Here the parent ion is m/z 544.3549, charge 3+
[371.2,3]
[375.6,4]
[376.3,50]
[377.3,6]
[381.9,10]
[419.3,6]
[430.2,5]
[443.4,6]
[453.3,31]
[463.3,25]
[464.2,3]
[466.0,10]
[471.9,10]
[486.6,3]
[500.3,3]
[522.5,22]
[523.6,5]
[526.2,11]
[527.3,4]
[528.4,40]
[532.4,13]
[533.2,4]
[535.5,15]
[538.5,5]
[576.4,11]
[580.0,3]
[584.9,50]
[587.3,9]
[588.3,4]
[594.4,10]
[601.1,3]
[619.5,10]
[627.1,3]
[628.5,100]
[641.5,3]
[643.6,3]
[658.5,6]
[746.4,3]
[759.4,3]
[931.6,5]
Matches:
1) K[TMT6plex]ITEAIGIISK[TMT6plex]	80%
2) [TMT6plex]-KITEAIGIISK[TMT6plex]	5%
Same sequence; the site is what is uncertain.
Source protein: Condensin complex subunit 1 (NCAPD2, Q15021); Position in protein: 633-643; Protein's organism: Homo sapiens; Precursor neutral mass: 1630.043 Da
Assignments for the first candidate:
| m/z | ion |
|---|---|
| 376.3 | y1 |
| 377.3 | y1 M+1 |
| 430.2 | y6^2 |
| 453.3 | b2-18 |
| 463.3 | y2 |
| 464.2 | y2 M+1 |
| 466.0 | y7^2 |
| 471.9 | b7^2 |
| 528.4 | b8^2 |
| 576.4 | y3 |
| 584.9 | b9^2 |
| 619.5 | b10-18^2 |
| 628.5 | b10^2 |
| 746.4 | y5 |

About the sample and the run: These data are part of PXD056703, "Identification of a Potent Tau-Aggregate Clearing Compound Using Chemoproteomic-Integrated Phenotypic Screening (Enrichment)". Sample organism: Homo sapiens. Recorded for this sample: strain: SH-SY5Y; material: cell lysate; extract: streptavidin enrichment of probe-labelled proteins. The digest was prepared with trypsin. Mass spectrometer: Orbitrap Fusion Lumos. Fragmentation method: CID. The fragment scans are low resolution (about ±0.5 m/z).